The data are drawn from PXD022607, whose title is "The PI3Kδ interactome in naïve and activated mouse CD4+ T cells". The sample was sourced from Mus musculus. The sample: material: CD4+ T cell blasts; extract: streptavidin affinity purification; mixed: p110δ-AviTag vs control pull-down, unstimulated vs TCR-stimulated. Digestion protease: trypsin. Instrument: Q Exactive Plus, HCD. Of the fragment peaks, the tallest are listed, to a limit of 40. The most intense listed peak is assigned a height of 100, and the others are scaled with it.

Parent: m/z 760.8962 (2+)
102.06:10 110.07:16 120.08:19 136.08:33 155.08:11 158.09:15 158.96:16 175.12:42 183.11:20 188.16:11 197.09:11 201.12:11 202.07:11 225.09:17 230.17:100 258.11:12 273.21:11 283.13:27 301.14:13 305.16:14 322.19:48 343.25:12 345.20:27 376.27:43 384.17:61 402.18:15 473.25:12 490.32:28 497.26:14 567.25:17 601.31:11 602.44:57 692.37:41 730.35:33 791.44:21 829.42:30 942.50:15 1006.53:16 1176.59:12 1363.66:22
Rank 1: [TMT6plex]-DQQEVIQEFR - 99%
Elemental formula: C63[13C]4H106N17[15N]O22
Calculated monoisotopic mass: 1519.7834 Da
Precursor error: -3.6 ppm
Explained intensity: 47%
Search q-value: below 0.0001
Organism: Mus musculus
Measured neutral mass: 1519.778 Da
Order not shown by the fragments: Q7-E8
Matched peaks: 175.12 y1, 322.19 y2, 692.37 y5, 791.44 y6, 1176.59 y9, 345.20 b1, 473.25 b2, 601.31 b3, 730.35 b4, 829.42 b5, 942.50 b6, 158.09 y1-NH3, 305.16 y2-NH3, 102.06 immonium E, 120.08 immonium F, 230.17 cleaved tag